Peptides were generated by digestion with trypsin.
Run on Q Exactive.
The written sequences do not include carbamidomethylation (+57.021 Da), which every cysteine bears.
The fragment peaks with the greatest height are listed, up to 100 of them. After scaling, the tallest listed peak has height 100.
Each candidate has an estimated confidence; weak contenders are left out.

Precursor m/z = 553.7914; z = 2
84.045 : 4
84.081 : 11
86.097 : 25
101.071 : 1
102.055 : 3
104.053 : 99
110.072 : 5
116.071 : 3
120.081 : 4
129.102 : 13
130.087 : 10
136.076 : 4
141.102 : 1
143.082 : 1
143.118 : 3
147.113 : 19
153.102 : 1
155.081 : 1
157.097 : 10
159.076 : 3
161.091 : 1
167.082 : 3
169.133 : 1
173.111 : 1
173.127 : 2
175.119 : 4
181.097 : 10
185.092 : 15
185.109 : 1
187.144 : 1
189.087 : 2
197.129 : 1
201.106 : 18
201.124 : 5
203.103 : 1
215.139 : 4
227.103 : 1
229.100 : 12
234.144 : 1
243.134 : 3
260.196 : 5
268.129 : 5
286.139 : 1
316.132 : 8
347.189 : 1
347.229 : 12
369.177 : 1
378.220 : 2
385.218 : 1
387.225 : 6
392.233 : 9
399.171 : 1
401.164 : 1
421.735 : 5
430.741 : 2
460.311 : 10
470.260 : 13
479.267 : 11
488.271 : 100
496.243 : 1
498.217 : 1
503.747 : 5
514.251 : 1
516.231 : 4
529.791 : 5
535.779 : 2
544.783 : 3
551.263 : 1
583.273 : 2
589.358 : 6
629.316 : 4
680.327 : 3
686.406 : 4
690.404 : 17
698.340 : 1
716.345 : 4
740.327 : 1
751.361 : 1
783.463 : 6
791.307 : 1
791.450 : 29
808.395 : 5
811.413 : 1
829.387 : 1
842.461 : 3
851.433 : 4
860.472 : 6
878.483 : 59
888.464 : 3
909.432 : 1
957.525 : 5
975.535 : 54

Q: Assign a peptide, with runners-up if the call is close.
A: MPSTTELSLK
Posterior probability: 0.99
Could also be: none

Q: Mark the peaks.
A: 488.27 y_9 2+; 104.05 immonium M; 878.48 y_8; 975.54 y_9; 791.45 y_7; 86.10 immonium L/I; 147.11 y_1; 201.11 a_2; 690.40 y_6; 185.09 internal-PS; 129.10 y_1-H2O; 347.23 y_3; 229.10 b_2; 84.08 immonium K-NH3; 479.27 y_9-H2O 2+; 157.10 internal-PS-CO; 130.09 y_1-NH3; 460.31 y_4; 316.13 b_3; 589.36 y_5; 387.23 y_7-H2O 2+; 860.47 y_8-H2O; 260.20 y_2; 268.13 internal-PST-H2O; 957.53 y_9-H2O; 201.12 internal-LS; 629.32 internal-PSTTEL; 516.23 internal-PSTTE; 215.14 internal-EL-CO; 84.05 immonium E-H2O; 544.78 parent-H2O 2+; 102.06 immonium E; 167.08 internal-PS-H2O; 243.13 internal-EL; 173.13 internal-LS-CO; 430.74 y_8-H2O 2+; 189.09 internal-ST; 203.10 internal-TT; 286.14 internal-PST; 161.09 internal-ST-CO; 399.17 b_4-H2O

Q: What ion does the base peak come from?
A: m/z 488.271 = y_9 2+; the last 9 residues (PSTTELSLK), charge 2+.